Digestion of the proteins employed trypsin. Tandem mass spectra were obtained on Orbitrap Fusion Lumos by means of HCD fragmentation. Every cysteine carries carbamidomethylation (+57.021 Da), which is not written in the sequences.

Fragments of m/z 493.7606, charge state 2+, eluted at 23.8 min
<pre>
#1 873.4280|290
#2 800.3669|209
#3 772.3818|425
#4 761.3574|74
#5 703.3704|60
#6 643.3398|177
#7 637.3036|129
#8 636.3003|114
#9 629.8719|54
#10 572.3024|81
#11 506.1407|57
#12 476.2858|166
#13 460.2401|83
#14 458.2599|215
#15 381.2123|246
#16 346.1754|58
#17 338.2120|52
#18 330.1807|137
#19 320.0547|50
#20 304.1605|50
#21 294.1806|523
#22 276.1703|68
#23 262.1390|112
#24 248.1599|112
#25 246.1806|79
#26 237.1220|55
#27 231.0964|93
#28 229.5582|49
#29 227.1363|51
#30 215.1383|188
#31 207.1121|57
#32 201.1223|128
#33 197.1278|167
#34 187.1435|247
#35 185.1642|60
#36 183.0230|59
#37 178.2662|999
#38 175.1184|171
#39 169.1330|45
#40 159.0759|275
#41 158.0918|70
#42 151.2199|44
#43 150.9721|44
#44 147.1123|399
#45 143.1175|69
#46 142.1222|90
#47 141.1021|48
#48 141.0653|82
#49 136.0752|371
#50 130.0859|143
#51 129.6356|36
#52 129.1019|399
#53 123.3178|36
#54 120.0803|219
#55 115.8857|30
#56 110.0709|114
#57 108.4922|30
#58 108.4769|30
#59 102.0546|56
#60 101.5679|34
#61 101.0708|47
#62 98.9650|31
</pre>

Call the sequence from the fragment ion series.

With a charge of 2+, the precursor at m/z 493.7606 amounts to 985.507 Da as a neutral molecule.

Start at 19.018 (water plus a proton) and follow the y series from the C-terminus:
y1 147.1123: +128.0945 = K
y2 262.1390: +115.0267 = D
y4 458.2599: +196.1209 = possibly P + V (order not shown)
y5 572.3024: +114.0425 = N
y6 643.3398: +71.0374 = A
y7 772.3818: +129.0420 = E
y8 873.4280: +101.0462 = T
Beyond the last y ion, up to the whole peptide (MH+): 113.09 = L/I

Putting the steps together: LTEAN{196.1209}DK. This is not a full sequence. L stands for leucine or isoleucine, which have the same mass.

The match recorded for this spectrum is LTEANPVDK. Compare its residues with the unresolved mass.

The gap of 196.1209 is PV, calculated 196.121.
Whole peptide: calculated 985.508 Da, measured 985.507.

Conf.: 99%
Peaks accounted for: 102.0546 imm(E) | 129.1019 y1-H2O+ | 130.0859 y1-NH3+ | 147.1123 y1+ | 187.1435 a2+ | 197.1278 b2-H2O+ | 215.1383 b2+ | 262.1390 y2+ | 458.2599 y4+ | 572.3024 y5+ | 643.3398 y6+ | 772.3818 y7+ | 873.4280 y8+